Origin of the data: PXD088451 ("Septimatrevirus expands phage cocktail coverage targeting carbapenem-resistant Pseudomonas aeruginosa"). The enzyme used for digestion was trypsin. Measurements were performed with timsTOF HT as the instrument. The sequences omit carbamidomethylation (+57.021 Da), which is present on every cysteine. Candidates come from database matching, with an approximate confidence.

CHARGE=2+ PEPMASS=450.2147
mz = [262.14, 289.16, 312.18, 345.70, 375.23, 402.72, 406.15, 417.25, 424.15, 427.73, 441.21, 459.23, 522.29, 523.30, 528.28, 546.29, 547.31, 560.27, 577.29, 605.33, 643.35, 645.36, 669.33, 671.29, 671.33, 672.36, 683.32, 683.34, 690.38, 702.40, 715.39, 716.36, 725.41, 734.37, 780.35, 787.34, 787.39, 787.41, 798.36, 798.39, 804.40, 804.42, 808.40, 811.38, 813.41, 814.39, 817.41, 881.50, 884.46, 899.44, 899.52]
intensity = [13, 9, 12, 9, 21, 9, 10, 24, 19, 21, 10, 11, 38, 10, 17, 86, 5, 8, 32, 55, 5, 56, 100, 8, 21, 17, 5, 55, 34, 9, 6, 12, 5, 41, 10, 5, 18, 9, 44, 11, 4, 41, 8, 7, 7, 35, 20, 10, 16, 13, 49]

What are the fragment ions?
262.14 [y2 +DK], 375.23 [y3 +L], 522.29 [y4 +F], 669.33 [y5 +M[+15.9949]], 798.36 [y6 +E], 605.33 [y5-CH4SO], 734.37 [y6-CH4SO], 780.35 [y6-H2O], 441.21 [prec-H2O++], 424.15 [int. EM[+15.9949]F]

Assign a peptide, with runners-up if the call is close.
TEM[+15.9949]FLDK
Confidence in the match: 0.99
Could also be: nothing close

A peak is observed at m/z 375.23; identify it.
The ion y3 accounts for m/z 375.23: the last 3 residues (LDK), charge 1+.

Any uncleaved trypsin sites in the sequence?
Missed sites: 0.